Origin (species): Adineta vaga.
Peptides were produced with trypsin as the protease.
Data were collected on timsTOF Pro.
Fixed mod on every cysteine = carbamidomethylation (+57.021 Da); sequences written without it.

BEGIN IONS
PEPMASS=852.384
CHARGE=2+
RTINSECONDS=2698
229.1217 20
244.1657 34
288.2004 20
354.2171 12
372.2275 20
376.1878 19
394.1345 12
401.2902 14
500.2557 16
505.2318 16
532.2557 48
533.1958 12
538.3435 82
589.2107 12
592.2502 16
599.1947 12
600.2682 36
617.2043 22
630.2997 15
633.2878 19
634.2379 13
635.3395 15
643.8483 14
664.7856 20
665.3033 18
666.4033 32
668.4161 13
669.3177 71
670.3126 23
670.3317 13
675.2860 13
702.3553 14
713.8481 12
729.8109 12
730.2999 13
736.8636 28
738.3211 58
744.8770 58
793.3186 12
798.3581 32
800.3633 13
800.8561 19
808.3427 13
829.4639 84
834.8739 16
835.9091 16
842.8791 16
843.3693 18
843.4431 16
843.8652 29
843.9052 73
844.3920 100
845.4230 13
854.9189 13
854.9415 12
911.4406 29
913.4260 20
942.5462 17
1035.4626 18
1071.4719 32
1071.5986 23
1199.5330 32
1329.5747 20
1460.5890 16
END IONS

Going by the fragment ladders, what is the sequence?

The precursor at m/z 852.384 with charge 2+ has a neutral mass of 1702.753 Da.

y series, read from the C-terminus, beginning at water plus a proton (19.018):
y2 244.1657: +225.1479 = a gap that may be K + P (this step gives no order)
y3 372.2275: +128.0618 = Q
y4 532.2557: +160.0282 = C(+57.02)
y5 669.3177: +137.0620 = H
y6 798.3581: +129.0404 = E
y7 911.4406: +113.0825 = L/I
y8 1071.4719: +160.0313 = C(+57.02)
y9 1199.5330: +128.0611 = Q
Remaining mass between the last y ion and MH+: 504.23 = a gap of unknown composition

Starting from a proton (1.007), the b series reads from the N-terminus:
b2 229.1217: +228.1144 = a gap that may be D + L/I, or E + V (this step gives no order)
b3 376.1878: +147.0661 = F
b4 505.2318: +129.0440 = E
b5 633.2878: +128.0560 = Q
b6 793.3186: +160.0308 = C(+57.02)
b ion 1460.5890: +667.2704 = a gap of unknown composition
Step from the final b ion to the whole peptide (MH+ - H2O): 225.16 = a gap that may be K + P (this step gives no order)

Putting the steps together: (228.1144 Da)FEQCLEHCQ(225.1479 Da). This is not a full sequence. Read L as L or I.

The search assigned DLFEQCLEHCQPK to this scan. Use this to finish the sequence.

DL accounts for the 228.1144 gap (calc. 228.111).
PK accounts for the 225.1479 gap (calc. 225.148).
Calculated mass 1702.744 Da; observed 1702.753 Da.

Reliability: very high
Peak labels:
y2	244.1657
y3	372.2275
y4	532.2557
y5	669.3177
y6	798.3581
y7	911.4406
y8	1071.4719
y9	1199.5330
y9^2+	600.2682
y10^2+	664.7856
y11^2+	738.3211
b2	229.1217
b3	376.1878
b4	505.2318
b5	633.2878
b6	793.3186
b11	1460.5890
y3-H2O	354.2171
y11-NH3^2+	729.8109
prec-H2O^2+	843.3693
prec-NH3^2+	843.8652